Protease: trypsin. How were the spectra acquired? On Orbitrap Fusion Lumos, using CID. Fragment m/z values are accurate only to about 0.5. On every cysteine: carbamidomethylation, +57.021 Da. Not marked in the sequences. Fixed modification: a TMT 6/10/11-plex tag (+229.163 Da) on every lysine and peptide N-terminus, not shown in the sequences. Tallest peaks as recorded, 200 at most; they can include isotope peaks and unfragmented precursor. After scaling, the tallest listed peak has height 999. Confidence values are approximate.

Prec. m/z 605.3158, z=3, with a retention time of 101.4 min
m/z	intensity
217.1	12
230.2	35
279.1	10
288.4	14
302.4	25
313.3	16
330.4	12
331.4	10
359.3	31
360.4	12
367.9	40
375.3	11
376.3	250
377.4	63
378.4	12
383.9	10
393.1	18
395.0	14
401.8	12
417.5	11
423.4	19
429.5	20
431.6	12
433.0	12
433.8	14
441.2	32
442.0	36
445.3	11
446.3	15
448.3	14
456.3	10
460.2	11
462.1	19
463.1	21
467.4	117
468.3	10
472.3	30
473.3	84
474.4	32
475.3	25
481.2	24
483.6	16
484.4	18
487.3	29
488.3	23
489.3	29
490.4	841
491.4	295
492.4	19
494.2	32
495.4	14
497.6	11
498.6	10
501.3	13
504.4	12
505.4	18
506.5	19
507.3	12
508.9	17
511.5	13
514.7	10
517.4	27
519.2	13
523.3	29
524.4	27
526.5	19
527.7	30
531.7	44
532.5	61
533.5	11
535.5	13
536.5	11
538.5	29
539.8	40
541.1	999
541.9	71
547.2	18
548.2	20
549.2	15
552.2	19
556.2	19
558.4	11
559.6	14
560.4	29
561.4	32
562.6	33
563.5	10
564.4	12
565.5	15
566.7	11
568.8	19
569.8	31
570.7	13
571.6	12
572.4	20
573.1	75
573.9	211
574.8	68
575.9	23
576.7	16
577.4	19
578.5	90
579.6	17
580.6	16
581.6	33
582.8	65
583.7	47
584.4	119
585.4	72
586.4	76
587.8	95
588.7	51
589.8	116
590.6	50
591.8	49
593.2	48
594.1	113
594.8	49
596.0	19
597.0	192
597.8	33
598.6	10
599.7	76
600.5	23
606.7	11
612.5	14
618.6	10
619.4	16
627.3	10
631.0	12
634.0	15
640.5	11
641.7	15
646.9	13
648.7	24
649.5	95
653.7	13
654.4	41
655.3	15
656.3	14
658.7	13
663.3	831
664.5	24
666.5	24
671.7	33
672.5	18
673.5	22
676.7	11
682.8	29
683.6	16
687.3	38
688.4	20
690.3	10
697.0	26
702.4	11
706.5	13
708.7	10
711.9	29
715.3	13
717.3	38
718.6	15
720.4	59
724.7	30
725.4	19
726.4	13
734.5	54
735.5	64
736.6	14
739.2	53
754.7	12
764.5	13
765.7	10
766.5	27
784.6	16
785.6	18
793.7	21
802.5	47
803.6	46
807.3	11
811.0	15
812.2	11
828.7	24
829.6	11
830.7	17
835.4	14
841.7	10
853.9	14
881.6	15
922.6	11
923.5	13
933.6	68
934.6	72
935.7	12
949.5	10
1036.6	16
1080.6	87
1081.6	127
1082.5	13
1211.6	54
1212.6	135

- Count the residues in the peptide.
  11 residues long.

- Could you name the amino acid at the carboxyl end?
  Lysine, written K.

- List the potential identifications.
  EQLSDMM[Oxidation]MINK (strong)

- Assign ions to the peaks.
  376.3: y1; 377.4: y1+i; 467.4: b6^2; 473.3: y2-NH3; 474.4: y2-NH3+i; 487.3: b2; 490.4: y2; 491.4: y2+i; 541.1: b7^2; 663.3: b9^2; 687.3: b4; 688.4: b4+i; 734.5: y4; 802.5: b5; 933.6: b6; 1080.6: b7; 1211.6: b8

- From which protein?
  Ras GTPase-activating-like protein IQGAP1 (IQGAP1, P46940), residues 943 to 953.

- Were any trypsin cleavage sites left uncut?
  Missed cleavages: none.